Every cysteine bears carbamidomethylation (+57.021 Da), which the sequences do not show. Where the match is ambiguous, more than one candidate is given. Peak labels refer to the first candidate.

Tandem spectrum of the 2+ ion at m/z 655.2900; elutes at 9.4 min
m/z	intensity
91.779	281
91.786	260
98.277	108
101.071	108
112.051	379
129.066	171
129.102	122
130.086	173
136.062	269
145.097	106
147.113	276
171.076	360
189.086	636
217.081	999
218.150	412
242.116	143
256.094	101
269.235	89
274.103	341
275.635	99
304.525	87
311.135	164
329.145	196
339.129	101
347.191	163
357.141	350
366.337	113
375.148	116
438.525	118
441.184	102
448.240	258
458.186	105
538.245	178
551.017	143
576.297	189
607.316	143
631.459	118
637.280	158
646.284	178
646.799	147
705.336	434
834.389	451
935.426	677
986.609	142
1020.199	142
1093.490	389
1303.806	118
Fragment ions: 147.11 is y1 +K, 218.15 is y2 +A, 347.19 is y3 +E, 448.24 is y4 +T, 576.30 is y5 +Q, 705.34 is y6 +E, 834.39 is y7 +E, 935.43 is y8 +T, 1093.49 is y10 +GT, 217.08 is b2 +TN(+0.98), 274.10 is b3 +G, 375.15 is b4 +T, 129.10 is y1-18, 130.09 is y1-17, 538.25 is y10-18^2+, 256.09 is b3-18, 357.14 is b4-18, 458.19 is b5-18, 189.09 is a2, 646.28 is parent-18^2+, 101.07 is Imm-Q
Interpretation: TN(+0.98)GTTEEQTEAK, 98%
Mods: deamidation on N2; Elemental formula: C51H84N14O26; Theoretical neutral mass: 1308.5681 Da; Error: -2.0 ppm; Cleavages seen: 10 of 11; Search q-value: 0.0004; Taxon: Mus musculus; Measured neutral mass: 1308.565 Da

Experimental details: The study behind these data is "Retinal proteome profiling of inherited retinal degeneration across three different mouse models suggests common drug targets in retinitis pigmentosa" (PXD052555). The sample comes from Mus musculus. Sample details: material: retina; genotype: wild type; health: healthy; time: postnatal day 38; setting: dark rearing to postnatal day 28, then cyclic light rearing for 9 days; sex: female. The peptides result from digestion with trypsin. The instrument was Q Exactive, and the fragmentation method was HCD.